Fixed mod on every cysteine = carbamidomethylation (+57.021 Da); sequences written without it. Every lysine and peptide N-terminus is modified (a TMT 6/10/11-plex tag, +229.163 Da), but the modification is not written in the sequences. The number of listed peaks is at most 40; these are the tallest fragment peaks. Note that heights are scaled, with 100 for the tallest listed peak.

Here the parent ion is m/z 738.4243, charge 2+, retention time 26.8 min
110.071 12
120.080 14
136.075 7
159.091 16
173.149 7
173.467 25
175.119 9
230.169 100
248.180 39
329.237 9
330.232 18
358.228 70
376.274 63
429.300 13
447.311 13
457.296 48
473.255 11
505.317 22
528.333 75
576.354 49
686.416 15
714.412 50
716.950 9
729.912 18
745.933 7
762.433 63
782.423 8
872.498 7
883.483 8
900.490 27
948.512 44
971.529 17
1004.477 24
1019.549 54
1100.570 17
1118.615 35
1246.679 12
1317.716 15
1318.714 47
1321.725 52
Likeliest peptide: QVAWWAEK (very high, 99%)
Mods: only the fixed ones | Mass error: +0.1 ppm | Backbone bonds with an ion: 7 of 7 | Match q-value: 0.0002 | Protein match: Uncharacterized protein (CTHT_0014760, G0S1T6) | Residues: 133-140 | Species: Chaetomium thermophilum | Observed mass: 1474.834 Da
Ion assignments:
m/z 159.091: imm(W)
m/z 230.169: cleaved tag
m/z 330.232: a1
m/z 358.228: b1
m/z 376.274: y1
m/z 429.300: a2
m/z 457.296: b2
m/z 505.317: y2
m/z 528.333: b3
m/z 576.354: y3
m/z 686.416: a4
m/z 714.412: b4
m/z 729.912: parent-NH3²⁺
m/z 762.433: y4
m/z 872.498: a5
m/z 900.490: b5
m/z 948.512: y5
m/z 971.529: b6
m/z 1019.549: y6
m/z 1100.570: b7
m/z 1118.615: y7

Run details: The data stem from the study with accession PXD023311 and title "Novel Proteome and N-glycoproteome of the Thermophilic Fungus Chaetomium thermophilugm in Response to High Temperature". Source species: Thermochaetoides thermophila. Sample conditions: strain: CGMCC 3.17990; material: mycelium; medium: CCM medium; time: 3 days growth; temperature: 30, 50 and 55 °C mixed in one TMT set; fraction: 14. Proteolysis: trypsin. Spectra were acquired by HCD fragmentation; the instrument was Q Exactive Plus.